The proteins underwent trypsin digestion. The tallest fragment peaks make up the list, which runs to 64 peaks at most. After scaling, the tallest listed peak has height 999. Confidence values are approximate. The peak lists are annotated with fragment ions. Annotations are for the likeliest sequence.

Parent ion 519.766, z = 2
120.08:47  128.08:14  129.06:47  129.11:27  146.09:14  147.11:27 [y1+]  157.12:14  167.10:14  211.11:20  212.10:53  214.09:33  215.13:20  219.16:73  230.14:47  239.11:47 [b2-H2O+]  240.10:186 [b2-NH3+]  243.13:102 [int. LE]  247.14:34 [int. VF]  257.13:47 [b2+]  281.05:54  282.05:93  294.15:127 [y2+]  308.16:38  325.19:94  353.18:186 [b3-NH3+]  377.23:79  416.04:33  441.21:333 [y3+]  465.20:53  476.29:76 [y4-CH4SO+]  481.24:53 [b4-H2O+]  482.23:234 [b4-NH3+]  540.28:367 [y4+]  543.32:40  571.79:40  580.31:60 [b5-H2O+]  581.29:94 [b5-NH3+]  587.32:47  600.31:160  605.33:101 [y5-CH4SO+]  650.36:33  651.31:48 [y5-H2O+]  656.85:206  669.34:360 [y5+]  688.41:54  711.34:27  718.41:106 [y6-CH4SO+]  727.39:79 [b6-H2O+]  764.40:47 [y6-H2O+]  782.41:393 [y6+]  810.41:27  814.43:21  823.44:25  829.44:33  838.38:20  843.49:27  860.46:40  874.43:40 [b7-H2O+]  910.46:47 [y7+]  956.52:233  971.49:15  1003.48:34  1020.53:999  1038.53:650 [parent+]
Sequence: QQLEVFM[+15.9949]K (0.99)
Monoisotopic mass: 1037.5216 Da | Matched intensity: 57% | Cleavages seen: 7 of 7 | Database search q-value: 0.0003 | Observed mass: 1037.517 Da